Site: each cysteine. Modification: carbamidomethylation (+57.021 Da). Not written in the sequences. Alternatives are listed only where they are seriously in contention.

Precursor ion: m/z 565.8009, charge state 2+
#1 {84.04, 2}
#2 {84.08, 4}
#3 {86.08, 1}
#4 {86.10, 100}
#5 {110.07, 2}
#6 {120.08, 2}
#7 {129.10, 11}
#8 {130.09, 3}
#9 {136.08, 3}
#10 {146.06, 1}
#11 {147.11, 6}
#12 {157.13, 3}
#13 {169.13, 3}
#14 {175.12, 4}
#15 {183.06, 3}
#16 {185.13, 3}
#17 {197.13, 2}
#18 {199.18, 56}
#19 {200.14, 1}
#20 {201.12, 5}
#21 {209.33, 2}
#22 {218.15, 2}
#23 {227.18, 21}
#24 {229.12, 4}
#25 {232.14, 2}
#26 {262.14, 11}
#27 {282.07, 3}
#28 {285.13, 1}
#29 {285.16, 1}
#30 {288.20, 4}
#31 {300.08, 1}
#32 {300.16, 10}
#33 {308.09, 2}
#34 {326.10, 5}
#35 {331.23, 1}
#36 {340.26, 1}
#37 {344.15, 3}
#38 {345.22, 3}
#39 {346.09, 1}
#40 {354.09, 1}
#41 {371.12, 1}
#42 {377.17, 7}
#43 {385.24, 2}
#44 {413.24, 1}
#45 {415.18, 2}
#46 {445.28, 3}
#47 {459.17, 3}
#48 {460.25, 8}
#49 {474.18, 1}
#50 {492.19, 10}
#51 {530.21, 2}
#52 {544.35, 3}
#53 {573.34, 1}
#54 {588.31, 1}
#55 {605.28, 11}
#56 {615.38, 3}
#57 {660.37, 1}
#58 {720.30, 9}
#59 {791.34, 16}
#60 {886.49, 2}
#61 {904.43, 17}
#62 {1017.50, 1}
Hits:
1. IIIADIDDDK, secure
Mods: none | Chemical formula: C49H83N11O19 | Calculated monoisotopic mass: 1129.5867 Da | Share of listed intensity explained: 80% | Bonds covered: 9 of 9 | From protein: SFRICE_032134 (SFRICE_032134, A0A2H1WUH9) | Position in protein: 43-52 | Taxon: Spodoptera frugiperda | Order not shown by the fragments: none
Peak identities: 84.08 imm K-NH3 | 86.10 imm L/I | 129.10 y1-H2O | 130.09 y1-NH3 | 147.11 y1 | 157.13 IA-CO internal | 185.13 IA internal | 199.18 a2 | 201.12 DI-CO internal | 227.18 b2 | 229.12 DI internal | 262.14 y2 | 300.16 IAD internal | 340.26 b3 | 344.15 DID internal | 346.09 DDD internal | 377.17 y3 | 413.24 IIAD internal | 415.18 ADID internal | 459.17 DIDD internal | 474.18 y4-H2O | 492.19 y4 | 605.28 y5 | 720.30 y6 | 791.34 y7 | 904.43 y8 | 1017.50 y9

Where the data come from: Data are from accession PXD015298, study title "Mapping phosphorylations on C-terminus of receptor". The sample is from Spodoptera frugiperda. Recorded for this sample: extract: in-gel tryptic digest. Proteins were digested with trypsin. For these measurements the instrument was Q Exactive HF. These are deconvoluted peaks, so an ion of higher charge, the precursor included, can appear at its 1+ m/z.